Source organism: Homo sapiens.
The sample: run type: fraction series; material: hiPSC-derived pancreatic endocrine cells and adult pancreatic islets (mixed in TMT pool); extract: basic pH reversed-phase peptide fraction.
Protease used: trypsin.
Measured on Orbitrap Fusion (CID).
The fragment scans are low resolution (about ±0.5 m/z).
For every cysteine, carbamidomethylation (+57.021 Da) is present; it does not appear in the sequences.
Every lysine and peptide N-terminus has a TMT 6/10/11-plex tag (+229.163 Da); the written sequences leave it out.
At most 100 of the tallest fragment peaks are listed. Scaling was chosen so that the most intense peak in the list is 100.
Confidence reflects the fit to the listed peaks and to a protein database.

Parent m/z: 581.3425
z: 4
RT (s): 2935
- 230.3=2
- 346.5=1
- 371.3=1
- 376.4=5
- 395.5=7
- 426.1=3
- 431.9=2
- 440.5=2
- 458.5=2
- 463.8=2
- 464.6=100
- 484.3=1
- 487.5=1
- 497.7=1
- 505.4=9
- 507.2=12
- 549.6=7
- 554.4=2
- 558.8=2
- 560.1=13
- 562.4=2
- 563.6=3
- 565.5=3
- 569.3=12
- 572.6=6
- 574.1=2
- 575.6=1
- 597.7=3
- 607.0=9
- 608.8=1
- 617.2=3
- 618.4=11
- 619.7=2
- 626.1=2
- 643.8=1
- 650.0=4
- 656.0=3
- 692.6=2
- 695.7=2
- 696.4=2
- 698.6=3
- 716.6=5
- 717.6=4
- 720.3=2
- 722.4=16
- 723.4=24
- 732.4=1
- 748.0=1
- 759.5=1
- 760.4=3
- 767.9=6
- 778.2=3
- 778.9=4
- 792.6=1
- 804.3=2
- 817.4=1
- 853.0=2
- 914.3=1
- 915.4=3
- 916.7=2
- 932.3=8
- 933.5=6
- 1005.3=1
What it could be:
- SKDKEDQWLEK (99%)
Mods: only the fixed ones
Formula: C93[13C]16H176N20[15N]4O30
Precursor mass error: +0.3 ppm
Intensity explained: 47%
Order not fixed by the main ion series: S1-D3, K4-D6
What each peak is: 376.4 y1, 395.5 b3 2+, 464.6 b6 3+, 505.4 y2, 507.2 b7 3+, 569.3 b8 3+, 607.0 b9 3+, 618.4 y3